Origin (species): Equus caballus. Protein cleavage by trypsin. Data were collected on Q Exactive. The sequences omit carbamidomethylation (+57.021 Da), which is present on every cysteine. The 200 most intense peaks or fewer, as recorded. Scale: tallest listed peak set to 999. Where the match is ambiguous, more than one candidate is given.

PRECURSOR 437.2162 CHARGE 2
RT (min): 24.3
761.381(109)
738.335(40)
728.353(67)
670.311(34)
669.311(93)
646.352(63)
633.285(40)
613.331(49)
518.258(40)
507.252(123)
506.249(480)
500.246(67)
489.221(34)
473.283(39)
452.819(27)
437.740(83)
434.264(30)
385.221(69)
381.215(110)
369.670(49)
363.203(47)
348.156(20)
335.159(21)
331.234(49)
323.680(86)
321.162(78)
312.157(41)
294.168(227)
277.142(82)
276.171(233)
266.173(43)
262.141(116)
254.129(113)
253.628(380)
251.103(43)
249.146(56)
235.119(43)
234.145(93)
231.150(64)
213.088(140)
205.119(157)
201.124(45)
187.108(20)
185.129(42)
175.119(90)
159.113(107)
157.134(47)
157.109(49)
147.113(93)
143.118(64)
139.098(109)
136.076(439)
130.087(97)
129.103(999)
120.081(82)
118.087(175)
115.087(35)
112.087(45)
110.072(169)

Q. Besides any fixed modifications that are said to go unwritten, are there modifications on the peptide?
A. No.

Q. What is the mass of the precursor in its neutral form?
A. 872.418 Da. Working: subtract the proton mass 1.00728 from the m/z, then multiply by 2.

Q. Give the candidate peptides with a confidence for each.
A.
* RHPDYSV - 0.90

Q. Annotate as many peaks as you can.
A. y1 118.087, y2 205.119, b2 294.168, b4 506.249, b4^2 253.628, b5 669.311, b5^2 335.159, y2-18 187.108, b2-17 277.142, b4-17 489.221, b6-18 738.335, b6-18^2 369.670, a2 266.173, immonium H 110.072, immonium R-17 112.087, immonium Y 136.076, b4^2 M+1 254.129, b4 M+1 507.252, b5 M+1 670.311

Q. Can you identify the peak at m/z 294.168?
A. The ion at m/z 294.168 is b2, corresponding to the first 2 residues (RH), charge 1+.

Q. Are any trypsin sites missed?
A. 1; cleavage was missed after R1.